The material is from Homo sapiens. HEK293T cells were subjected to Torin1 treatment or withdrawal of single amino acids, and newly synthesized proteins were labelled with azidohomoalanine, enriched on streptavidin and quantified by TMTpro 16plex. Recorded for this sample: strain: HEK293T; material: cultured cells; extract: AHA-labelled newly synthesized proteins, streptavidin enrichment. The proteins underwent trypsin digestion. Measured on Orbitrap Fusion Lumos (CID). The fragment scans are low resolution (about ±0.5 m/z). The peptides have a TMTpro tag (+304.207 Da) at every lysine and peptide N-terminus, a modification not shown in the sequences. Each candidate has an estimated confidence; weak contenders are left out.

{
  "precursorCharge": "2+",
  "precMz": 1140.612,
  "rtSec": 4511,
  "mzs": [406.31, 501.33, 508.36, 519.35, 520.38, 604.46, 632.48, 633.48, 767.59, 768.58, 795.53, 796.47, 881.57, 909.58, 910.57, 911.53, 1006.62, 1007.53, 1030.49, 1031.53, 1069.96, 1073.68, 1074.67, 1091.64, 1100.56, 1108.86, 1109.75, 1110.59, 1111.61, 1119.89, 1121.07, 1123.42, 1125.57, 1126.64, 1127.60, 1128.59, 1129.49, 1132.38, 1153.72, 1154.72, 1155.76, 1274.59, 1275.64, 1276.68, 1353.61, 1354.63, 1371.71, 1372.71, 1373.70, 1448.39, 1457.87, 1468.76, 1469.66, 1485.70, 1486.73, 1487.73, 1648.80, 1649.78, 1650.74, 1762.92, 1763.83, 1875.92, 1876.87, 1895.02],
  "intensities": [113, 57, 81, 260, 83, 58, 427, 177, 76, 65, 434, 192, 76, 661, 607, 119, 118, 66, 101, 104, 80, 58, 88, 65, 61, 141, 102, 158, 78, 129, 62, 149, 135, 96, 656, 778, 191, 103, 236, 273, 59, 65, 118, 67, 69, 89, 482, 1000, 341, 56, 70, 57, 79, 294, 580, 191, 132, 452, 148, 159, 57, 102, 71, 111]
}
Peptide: TLLYNPFPPTNESDVIR
Estimated confidence: 99%
PTMs: only the fixed ones
Calculated monoisotopic mass: 2279.2122 Da
Share of listed intensity explained: 42%
Bonds covered: 8 of 16
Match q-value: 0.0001
Precursor neutral mass: 2279.209 Da
Residues the ladder does not order: P9-R17
Assigned peaks: 406.31 b1, 501.33 b2-H2O, 519.35 b2, 520.38 b2 13C, 604.46 a3, 632.48 b3, 633.48 b3 13C, 767.59 a4, 795.53 b4, 796.47 b4 13C, 909.58 b5, 1006.62 b6, 1007.53 b6 13C, 1030.49 y9, 1110.59 y10-NH3, 1111.61 y10-NH3 13C, 1127.60 y10, 1153.72 b7, 1274.59 y11, 1353.61 y12-H2O, 1354.63 y12-NH3, 1371.71 y12, 1468.76 y13-NH3, 1485.70 y13, 1648.80 y14, 1875.92 b14-H2O